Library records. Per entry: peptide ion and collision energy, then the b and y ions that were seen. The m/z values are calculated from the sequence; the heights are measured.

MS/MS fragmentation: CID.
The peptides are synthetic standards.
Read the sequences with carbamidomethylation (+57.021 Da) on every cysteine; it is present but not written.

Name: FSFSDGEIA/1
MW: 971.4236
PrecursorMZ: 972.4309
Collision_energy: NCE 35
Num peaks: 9
389.203 2 y(4)
469.208 1 b(4)
584.235 10 b(5)
591.262 4 y(6)
641.257 2 b(6)
738.330 8 y(7)
770.299 40 b(7)
825.362 3 y(8)
883.383 100 b(8)

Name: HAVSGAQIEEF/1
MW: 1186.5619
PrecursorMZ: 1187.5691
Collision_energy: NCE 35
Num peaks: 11
424.171 2 y(3)
523.262 9 b(6)
651.321 27 b(7)
665.314 7 y(5)
736.351 10 y(6)
764.405 56 b(8)
880.405 10 y(8)
893.448 53 b(9)
979.473 14 y(9)
1022.490 100 b(10)
1050.510 3 y(10)

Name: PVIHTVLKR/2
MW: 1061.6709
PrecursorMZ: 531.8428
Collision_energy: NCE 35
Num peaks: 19
175.119 14 y(1)
197.128 31 b(2)
303.214 6 y(2)
310.213 13 b(3)
377.240 19 y(6) 2+
416.298 17 y(3)
433.782 89 y(7) 2+
444.787 2 b(8) 2+
447.271 16 b(4)
483.316 27 y(8) 2+
515.366 30 y(4)
548.319 4 b(5)
616.414 83 y(5)
647.388 8 b(6)
753.473 100 y(6)
760.472 11 b(7)
866.557 47 y(7)
888.567 13 b(8)
965.625 3 y(8)

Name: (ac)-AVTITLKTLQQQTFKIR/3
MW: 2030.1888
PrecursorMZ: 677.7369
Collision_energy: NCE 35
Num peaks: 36
213.123 2 b(2)
288.203 3 y(2)
314.171 7 b(3)
385.245 3 b(7) 2+
396.740 1 y(6) 2+
416.298 5 y(3)
427.255 5 b(4)
435.768 1 b(8) 2+
460.769 2 y(7) 2+
492.310 2 b(9) 2+
524.799 3 y(8) 2+
528.303 5 b(5)
556.340 6 b(10) 2+
563.366 12 y(4)
581.341 5 y(9) 2+
620.369 6 b(11) 2+
631.864 10 y(10) 2+
641.387 16 b(6)
664.414 9 y(5)
695.912 18 y(11) 2+
734.922 3 b(13) 2+
752.454 21 y(12) 2+
769.482 4 b(7)
792.473 8 y(6)
802.978 100 y(13) 2+
808.456 4 b(14) 2+
859.520 43 y(14) 2+
870.529 3 b(8)
872.504 5 b(15) 2+
910.044 56 y(15) 2+
920.531 5 y(7)
929.046 3 b(16) 2+
959.578 7 y(16) 2+
983.614 2 b(9)
1111.672 2 b(10)
1262.722 1 y(10)

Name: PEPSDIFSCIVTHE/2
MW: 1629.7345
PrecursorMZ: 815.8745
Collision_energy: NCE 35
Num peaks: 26
285.119 2 y(2)
386.167 4 y(3)
411.187 3 b(4)
485.235 4 y(4)
526.214 7 b(5)
553.271 2 y(9) 2+
598.320 4 y(5)
610.784 2 y(10) 2+
639.298 5 b(6)
654.300 3 y(11) 2+
702.827 100 y(12) 2+
742.348 14 b(13) 2+
758.350 9 y(6)
767.348 8 y(13) 2+
786.367 11 b(7)
845.382 15 y(7)
873.399 2 b(8)
992.451 25 y(8)
1033.430 3 b(9)
1105.535 12 y(9)
1146.514 3 b(10)
1220.562 5 y(10)
1245.582 4 b(11)
1307.594 2 y(11)
1346.630 2 b(12)
1404.646 32 y(12)

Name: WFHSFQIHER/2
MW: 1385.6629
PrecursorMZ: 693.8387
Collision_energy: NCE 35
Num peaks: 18
304.162 3 y(2)
334.155 2 b(2)
441.220 12 y(3)
458.735 2 y(7) 2+
471.214 15 b(3)
527.265 100 y(8) 2+
554.305 8 y(4)
558.246 4 b(4)
600.799 13 y(9) 2+
682.363 8 y(5)
705.314 2 b(5)
829.432 18 y(6)
833.373 6 b(6)
916.464 46 y(7)
946.457 7 b(7)
1053.522 16 y(8)
1083.516 4 b(8)
1212.558 5 b(9)

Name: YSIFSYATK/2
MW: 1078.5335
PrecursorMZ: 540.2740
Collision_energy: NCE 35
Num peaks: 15
248.160 3 y(2)
251.103 27 b(2)
285.150 2 y(5) 2+
319.198 4 y(3)
364.187 5 b(3)
415.226 20 y(7) 2+
482.261 19 y(4)
511.255 8 b(4)
569.293 35 y(5)
716.361 100 y(6)
761.350 2 b(6)
829.445 95 y(7)
832.388 4 b(7)
916.477 15 y(8)
933.435 1 b(8)

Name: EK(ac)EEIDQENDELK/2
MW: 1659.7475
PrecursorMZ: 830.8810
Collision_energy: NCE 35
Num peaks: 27
260.197 4 y(2)
300.155 5 b(2)
389.239 2 y(3)
429.198 4 b(3)
504.266 8 y(4)
522.230 3 b(8) 2+
552.264 1 y(9) 2+
558.241 5 b(4)
618.309 21 y(5)
671.325 10 b(5)
681.307 3 y(11) 2+
701.286 1 b(11) 2+
747.352 24 y(6)
757.828 6 b(12) 2+
766.360 20 y(12) 2+
786.352 9 b(6)
875.411 21 y(7)
914.410 3 b(7)
990.437 100 y(8)
1043.453 4 b(8)
1103.521 30 y(9)
1157.496 2 b(9)
1232.564 23 y(10)
1272.523 2 b(10)
1361.607 23 y(11)
1401.565 2 b(11)
1514.649 5 b(12)

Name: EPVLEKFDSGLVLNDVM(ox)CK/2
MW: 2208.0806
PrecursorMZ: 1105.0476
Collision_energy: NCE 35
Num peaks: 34
439.255 3 b(4)
454.179 12 y(3)
553.247 31 y(4)
568.298 6 b(5)
668.274 19 y(5)
696.393 6 b(6)
782.317 38 y(6)
821.402 16 y(14) 2+
843.461 9 b(7)
878.462 6 b(16) 2+
885.924 12 y(15) 2+
895.401 81 y(7)
942.466 38 y(16) 2+
951.979 6 b(17) 2+
958.488 44 b(8)
992.000 19 y(17) 2+
994.470 47 y(8)
1031.995 12 b(18) 2+
1040.526 88 y(18) 2+
1045.520 12 b(9)
1164.575 25 y(10)
1215.626 12 b(11)
1251.607 100 y(11)
1314.694 31 b(12)
1366.634 47 y(12)
1427.778 19 b(13)
1513.703 66 y(13)
1541.821 9 b(14)
1641.797 28 y(14)
1656.848 25 b(15)
1755.916 9 b(16)
1770.840 12 y(15)
1883.924 6 y(16)
1902.952 6 b(17)

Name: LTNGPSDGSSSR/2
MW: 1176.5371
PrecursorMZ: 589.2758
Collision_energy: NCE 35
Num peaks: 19
215.139 14 b(2)
262.151 2 y(2)
329.182 6 b(3)
349.183 6 y(3)
386.203 24 b(4)
396.678 18 y(8) 2+
425.188 6 y(9) 2+
436.215 10 y(4)
482.210 100 y(10) 2+
483.256 30 b(5)
493.237 40 y(5)
532.734 24 y(11) 2+
570.288 10 b(6)
608.263 16 y(6)
685.315 14 b(7)
695.295 4 y(7)
792.348 80 y(8)
849.370 56 y(9)
963.413 50 y(10)